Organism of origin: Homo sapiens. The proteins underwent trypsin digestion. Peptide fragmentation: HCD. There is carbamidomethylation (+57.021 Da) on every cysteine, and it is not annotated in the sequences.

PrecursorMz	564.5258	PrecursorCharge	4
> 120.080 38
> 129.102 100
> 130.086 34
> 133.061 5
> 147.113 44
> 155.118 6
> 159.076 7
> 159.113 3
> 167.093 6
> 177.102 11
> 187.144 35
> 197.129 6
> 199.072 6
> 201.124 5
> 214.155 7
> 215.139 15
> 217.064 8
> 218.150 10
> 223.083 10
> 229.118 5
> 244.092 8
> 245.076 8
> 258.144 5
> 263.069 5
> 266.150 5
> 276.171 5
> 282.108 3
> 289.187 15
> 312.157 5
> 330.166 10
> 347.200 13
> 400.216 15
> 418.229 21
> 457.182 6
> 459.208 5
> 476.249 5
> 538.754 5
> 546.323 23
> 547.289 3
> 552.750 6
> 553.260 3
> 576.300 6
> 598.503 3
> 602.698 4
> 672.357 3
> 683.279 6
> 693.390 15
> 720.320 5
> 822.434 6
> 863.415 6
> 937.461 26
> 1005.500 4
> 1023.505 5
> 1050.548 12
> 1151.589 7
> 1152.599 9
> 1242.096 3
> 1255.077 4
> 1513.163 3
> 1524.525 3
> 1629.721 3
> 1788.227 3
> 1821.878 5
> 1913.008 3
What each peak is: 120.080: immonium F, 129.102: y1-18, 130.086: y1-17, 147.113: y1, 187.144: int(IT-28), 197.129: int(IT-18), 199.072: b2-64, 201.124: y2-17, 215.139: int(IT), 218.150: y2, 229.118: int(LD), 244.092: int(DQ), 245.076: int(DE), 258.144: int(KE), 263.069: b2, 276.171: int(FK), 289.187: y3, 312.157: int(TLD-18), 330.166: int(TLD), 347.200: y6^2+, 400.216: y4-18, 418.229: y4, 459.208: int(TLDE), 476.249: int(FKEA), 546.323: y5, 552.750: b9^2+, 576.300: y10^2+, 693.390: y6, 822.434: y7, 937.461: y8, 1050.548: y9, 1151.589: y10, 1152.599: y10 isotope
Peptide matches:
1. M(+15.99)DKNKDDQITLDEFKEAAK 99%
Modifications: oxidation on M1; Molecular formula: C95H155N25O36S; Calculated monoisotopic mass: 2254.0787 Da; From protein: Visinin-like protein 1 (VSNL1, P62760); Organism: Homo sapiens